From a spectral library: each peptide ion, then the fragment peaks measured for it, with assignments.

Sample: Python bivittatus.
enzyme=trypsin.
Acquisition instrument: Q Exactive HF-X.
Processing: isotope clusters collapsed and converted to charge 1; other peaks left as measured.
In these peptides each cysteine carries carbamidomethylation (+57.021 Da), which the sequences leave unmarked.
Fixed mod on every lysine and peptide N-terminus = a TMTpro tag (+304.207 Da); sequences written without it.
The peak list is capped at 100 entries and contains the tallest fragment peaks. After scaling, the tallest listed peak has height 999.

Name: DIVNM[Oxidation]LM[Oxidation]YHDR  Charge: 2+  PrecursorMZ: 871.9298
1614.856, 999
1678.854, 650
1453.718, 266 b9+
175.119, 212 y1+
1456.729, 191
1517.715, 159
420.241, 153 b1+
1520.726, 105
1742.852, 100 prec+
1597.830, 86
1195.622, 76
1662.829, 74
533.326, 56 b2+
632.394, 51 b3+
1608.774, 49
1544.775, 43
159.100, 43
831.421, 41
1259.620, 40 y10-CH4SO+
1440.741, 40
1436.696, 39 b9-NH3+
746.437, 37 b4+
1482.719, 36
230.170, 35
1532.777, 35
590.268, 34 y4+
335.149, 33
233.180, 33
1582.711, 32
305.214, 32 intact tag
718.443, 31 a4+
110.072, 30 immonium H
323.225, 26
1500.699, 26
1082.536, 25
983.469, 25
1504.732, 24
411.186, 24
830.926, 24
1726.826, 23
1047.468, 23 y8-CH4SO+
829.474, 22 b5-CH4SO+
1280.608, 21
427.205, 21 y3+
942.558, 21 b6-CH4SO+
1554.823, 21
1502.698, 21
505.331, 20 a2+
290.146, 19 y2+
573.243, 19 y4-NH3+
1134.650, 19
345.152, 18
604.399, 18 a3+
673.305, 18 y5-CH4SO+
1146.537, 17 y9-CH4SO+
1587.834, 16
1198.647, 16
274.127, 16
1618.820, 16
1382.685, 16
1025.595, 16
1516.746, 15
367.196, 14
1547.717, 13
1504.744, 13 b10-CH4SO+
410.178, 13 y3-NH3+
136.076, 13 immonium Y
804.413, 13
786.388, 13 y6-CH4SO+
893.473, 12 b5+
1344.606, 12
1089.595, 12 b7-CH4SO+
232.177, 12
869.427, 12
1446.678, 11
588.253, 11
798.927, 11
1310.650, 11
1585.725, 11
230.137, 10
Conf.: 99%

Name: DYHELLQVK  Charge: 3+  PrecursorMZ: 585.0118
849.406, 999 b4+
720.363, 582 b3+
110.072, 453 immonium H
583.305, 373 b2+
451.320, 367 y1+
962.490, 318 b5+
550.389, 246 y2+
692.368, 244 a3+
420.242, 219 b1+
821.411, 163 a4+
678.447, 145 y3+
791.531, 101 y4+
661.420, 94 y3-NH3+
305.215, 76 intact tag
934.495, 70 a5+
1013.545, 69
1075.575, 58 b6+
1168.666, 58
660.437, 55 y3-H2O+
136.076, 49 immonium Y
430.173, 49 int. YHE
120.081, 48
323.225, 48
555.357, 48
388.288, 45
301.130, 44 int. YH
230.170, 40
555.311, 38 a2+
233.180, 37
711.400, 37
904.615, 33 y5+
1008.530, 33
418.299, 32
175.119, 29
288.203, 28
1203.630, 27 b7+
636.344, 27
888.490, 25
242.150, 23 int. LQ
632.370, 23
1132.662, 22
183.113, 22
824.484, 22
916.484, 21
958.514, 20
267.109, 19 int. HE
1591.873, 19
543.257, 18 int. YHEL
215.139, 17 int. EL-CO
538.353, 16
199.181, 16
565.364, 16
424.705, 15
756.495, 15
944.479, 15 b5-H2O+
419.258, 14
1013.626, 14
243.134, 14 int. EL
995.601, 13
1269.717, 13
404.282, 12
1033.655, 12 y6+
450.317, 12
461.304, 12
179.170, 12
360.183, 11
524.293, 11
688.270, 11
1092.601, 11
609.388, 10
416.201, 10 b4-H2O++
Conf.: 99%

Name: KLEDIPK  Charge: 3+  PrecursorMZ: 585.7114
1094.670, 999 b4+
548.373, 743 y2+
1597.994, 677
1593.981, 425
1434.846, 287
1052.635, 251
1444.883, 230
1207.753, 216 b5+
934.535, 210
661.457, 202 y3+
451.320, 177 y1+
939.550, 172
230.170, 164
1047.618, 156
737.516, 126 b1+
1440.868, 105
305.214, 104 intact tag
388.237, 95
233.180, 94
1018.613, 84 y6+
393.254, 82
979.642, 79 b3+
110.072, 74
388.288, 69
938.549, 63
937.545, 60
933.534, 60
1023.634, 58
391.246, 57
776.484, 49 y4+
1369.832, 48
1179.756, 44 a5+
577.379, 44
850.601, 44 b2+
905.527, 43 y5+
1450.911, 42
1442.875, 42
1415.822, 41
1423.847, 41
232.177, 39
1580.977, 38
1522.945, 37
819.507, 37
582.397, 36
355.264, 36
387.237, 35
1576.963, 33
1438.868, 33
323.225, 31
1525.957, 30
120.081, 30
580.392, 30
1362.805, 27
274.690, 25 y2++
704.391, 24
290.181, 23
179.170, 23
370.210, 23
319.210, 23
689.462, 21
964.534, 21
1029.600, 20
1427.853, 19
962.529, 19
824.525, 19
173.150, 19
515.295, 19
1304.804, 18 b6+
693.474, 18
576.381, 17
1022.685, 17
695.483, 17
476.328, 16
506.339, 16
1468.863, 16
411.806, 16
376.230, 16
316.200, 16
248.194, 16
897.518, 15
579.388, 15
865.505, 15
1290.770, 14
885.480, 14
1292.776, 14
1295.788, 13
175.119, 13
815.441, 13
633.352, 13
790.463, 13
863.496, 13
296.201, 13
592.325, 13
1463.844, 13
175.156, 12
244.166, 12
823.520, 12
916.510, 12
966.541, 12
661.913, 12
Conf.: 90%
Other contenders: KLEDLPK, probability 10%

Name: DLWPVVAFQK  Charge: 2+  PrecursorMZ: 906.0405
719.404, 999 b3+
1092.672, 949 y7+
451.320, 902 y1+
533.325, 795 b2+
420.241, 784 b1+
1654.948, 539
691.410, 505 a3+
797.484, 428 y4+
726.447, 332 y3+
1650.938, 329
915.525, 323 b5+
230.170, 316
305.214, 277 intact tag
896.551, 273 y5+
323.225, 253
1014.595, 248 b6+
579.378, 212 y2+
120.081, 185 immonium F
1085.630, 182 b7+
110.072, 181
564.404, 175
233.180, 167
388.287, 151
692.463, 125
136.076, 123
1278.756, 122 y8+
505.330, 113 a2+
175.119, 111
791.529, 97
562.351, 94 y2-NH3+
1391.834, 90 y9+
197.129, 87 int. PV
232.177, 79
1360.765, 77 b9+
675.416, 75
367.234, 73 int. PVVA
937.553, 70
816.458, 66 b4+
935.549, 65
296.197, 61 int. PVV
889.531, 61
343.161, 50
418.299, 50
1232.692, 49 b8+
169.134, 48 int. PV-CO
548.374, 47
434.258, 47
1791.963, 43
642.360, 42 int. PVVAFQ
179.170, 41
932.537, 41
580.363, 40
159.092, 40 immonium W
863.509, 40
167.082, 38
390.304, 37
788.466, 35 a4+
718.401, 35
995.620, 35 y6+
888.546, 34
1074.656, 34
392.246, 33 a1+
248.194, 33
226.119, 33
201.123, 32
677.345, 31
1506.865, 31
931.540, 30
602.351, 30
175.156, 30
155.081, 29
404.283, 29
450.316, 29
183.070, 27
174.153, 27
687.398, 27
322.241, 27
645.424, 26
300.170, 26 int. LW
211.144, 26
818.455, 26
376.252, 26
677.393, 25
486.307, 25
452.284, 24
887.531, 24 a5+
590.348, 24
766.432, 24
568.322, 24
348.257, 23
183.149, 23
1223.652, 23
213.087, 23
986.599, 23 a6+
158.092, 23
437.271, 23
243.134, 22
215.140, 21
749.415, 21
1075.644, 21 y7-NH3+
Conf.: 99%